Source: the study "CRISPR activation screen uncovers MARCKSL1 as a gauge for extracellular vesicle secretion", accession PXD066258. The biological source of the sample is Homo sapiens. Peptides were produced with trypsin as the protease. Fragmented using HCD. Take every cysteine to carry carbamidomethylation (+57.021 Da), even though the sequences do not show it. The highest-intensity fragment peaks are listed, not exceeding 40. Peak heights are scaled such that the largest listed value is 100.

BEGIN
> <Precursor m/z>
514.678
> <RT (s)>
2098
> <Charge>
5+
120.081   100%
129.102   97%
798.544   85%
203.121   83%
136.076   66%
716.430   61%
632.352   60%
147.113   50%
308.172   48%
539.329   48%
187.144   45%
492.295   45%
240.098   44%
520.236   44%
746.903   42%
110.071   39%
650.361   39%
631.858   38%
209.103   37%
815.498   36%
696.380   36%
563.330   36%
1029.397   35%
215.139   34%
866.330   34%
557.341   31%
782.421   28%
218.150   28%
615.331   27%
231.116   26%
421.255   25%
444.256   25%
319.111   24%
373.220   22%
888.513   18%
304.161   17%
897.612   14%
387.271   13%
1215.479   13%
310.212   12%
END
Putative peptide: AHVLAASVEQATENFLEKGDKIAK
Assignment confidence: 99%
Not ruled out: none close
Elemental formula: C113H185N31O37 | Theoretical neutral mass: 2568.3548 Da | Intensity explained: 48% | Taxon: Homo sapiens | Order not shown by the fragments: A1-H2, V8-Q10, N14-L16, E17-I22
Fragment matches: imm. H 110.071 | imm. F 120.081 | y(1)-H2O+ 129.102 | y(1)+ 147.113 | b(2)+ 209.103 | y(2)+ 218.150 | b(3)+ 308.172 | b(4)+ 421.255 | b(5)+ 492.295 | b(6)+ 563.330 | y(11)++ 631.858 | b(7)-H2O+ 632.352 | b(7)+ 650.361 | y(12)++ 696.380 | y(13)++ 746.903 | y(14)++ 782.421 | y(8)+ 888.513